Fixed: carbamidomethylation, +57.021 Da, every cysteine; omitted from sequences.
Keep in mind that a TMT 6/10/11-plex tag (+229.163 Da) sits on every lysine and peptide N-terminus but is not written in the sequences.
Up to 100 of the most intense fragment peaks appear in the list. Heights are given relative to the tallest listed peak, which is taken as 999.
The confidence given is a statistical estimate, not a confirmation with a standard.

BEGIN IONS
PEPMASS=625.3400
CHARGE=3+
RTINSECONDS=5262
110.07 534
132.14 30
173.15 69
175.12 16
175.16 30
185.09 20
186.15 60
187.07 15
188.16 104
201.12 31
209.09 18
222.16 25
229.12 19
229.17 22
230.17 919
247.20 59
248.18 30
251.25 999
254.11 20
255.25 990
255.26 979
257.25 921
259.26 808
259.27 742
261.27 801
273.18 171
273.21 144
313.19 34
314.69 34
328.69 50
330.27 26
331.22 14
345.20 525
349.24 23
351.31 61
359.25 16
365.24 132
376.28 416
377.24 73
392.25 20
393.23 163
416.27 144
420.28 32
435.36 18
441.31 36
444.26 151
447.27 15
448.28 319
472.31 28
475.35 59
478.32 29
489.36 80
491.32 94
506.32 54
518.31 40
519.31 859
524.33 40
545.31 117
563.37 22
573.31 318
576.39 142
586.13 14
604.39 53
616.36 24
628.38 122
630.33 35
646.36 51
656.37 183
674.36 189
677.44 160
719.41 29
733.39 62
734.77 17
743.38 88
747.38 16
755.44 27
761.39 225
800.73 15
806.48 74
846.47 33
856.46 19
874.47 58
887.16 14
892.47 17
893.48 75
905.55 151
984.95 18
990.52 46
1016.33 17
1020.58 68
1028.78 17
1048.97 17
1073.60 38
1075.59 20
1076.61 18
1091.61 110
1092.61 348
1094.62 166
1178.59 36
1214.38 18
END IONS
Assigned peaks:
mz,ion
110.07,H immonium
230.17,whole tag
328.69,b4^2+
349.24,a1
359.25,y1-NH3
376.28,y1
377.24,b1
420.28,a2
448.28,b2
475.35,y2
491.32,a3
519.31,b3
604.39,y3
628.38,a4
656.37,b4
719.41,y4
755.44,b5
893.48,y6
990.52,y7
Call: FAAHVEPSSDEVK
P(correct): 0.99
Chemical formula: C78[13C]8H134N18[15N]2O26 | Precursor mass error: -0.3 ppm | Matched intensity: 25% | Cleavages seen: 11 of 12 | Source protein: hydroxyacylglutathione hydrolase (MGAL_10B033463, A0A8B6E436) | Residues: 220-232 | Measured neutral mass: 1872.998 Da

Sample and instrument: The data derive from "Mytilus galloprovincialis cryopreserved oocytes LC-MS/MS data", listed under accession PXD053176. The sample under study is from Mytilus galloprovincialis. The sample: material: oocytes; multiplexed conditions: seawater control, DMSO 1.5 M, ethylene glycol 1.5 M, each cryoprotectant with flash freezing or monitored slow freezing; fraction: 3. The protease used was trypsin. Source instrument: LTQ Orbitrap Elite.